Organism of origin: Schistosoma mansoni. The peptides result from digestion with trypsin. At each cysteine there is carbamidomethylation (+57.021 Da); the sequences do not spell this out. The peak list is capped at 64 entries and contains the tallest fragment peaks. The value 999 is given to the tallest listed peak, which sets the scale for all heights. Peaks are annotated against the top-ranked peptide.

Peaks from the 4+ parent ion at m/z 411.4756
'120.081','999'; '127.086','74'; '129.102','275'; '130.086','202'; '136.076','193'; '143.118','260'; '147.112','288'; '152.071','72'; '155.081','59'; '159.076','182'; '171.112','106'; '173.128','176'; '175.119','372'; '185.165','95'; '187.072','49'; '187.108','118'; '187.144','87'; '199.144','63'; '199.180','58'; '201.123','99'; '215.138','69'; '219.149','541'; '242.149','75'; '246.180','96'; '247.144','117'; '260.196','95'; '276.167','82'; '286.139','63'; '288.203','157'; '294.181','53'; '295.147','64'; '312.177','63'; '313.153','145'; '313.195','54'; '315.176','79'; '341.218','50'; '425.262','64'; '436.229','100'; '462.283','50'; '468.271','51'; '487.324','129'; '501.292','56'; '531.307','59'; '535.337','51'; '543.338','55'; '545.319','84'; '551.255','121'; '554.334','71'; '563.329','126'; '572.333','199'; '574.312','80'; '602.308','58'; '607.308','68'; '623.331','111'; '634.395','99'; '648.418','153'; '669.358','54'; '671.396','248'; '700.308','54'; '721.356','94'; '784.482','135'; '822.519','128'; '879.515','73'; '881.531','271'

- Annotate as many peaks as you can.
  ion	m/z
F immonium	120.081
y1+	175.119
y5+	671.396
y4+	572.333
y6+	784.482
a2+	215.138
y3+	425.262
y2+	312.177

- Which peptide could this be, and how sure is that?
  LEDHINHIVFLHR
Probability: 0.99
Alternative assignments: none close

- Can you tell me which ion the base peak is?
  m/z 120.081 is identified as F immonium, representing the immonium ion of phenylalanine.

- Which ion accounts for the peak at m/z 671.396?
  mz=671.396; ion=y5+; description=the last 5 residues (VFLHR), charge 1+

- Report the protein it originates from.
  NADH dehydrogenase [ubiquinone] 1 alpha subcomplex subunit 9, mitochondrial (A0A3Q0KK25), residues 358 to 370.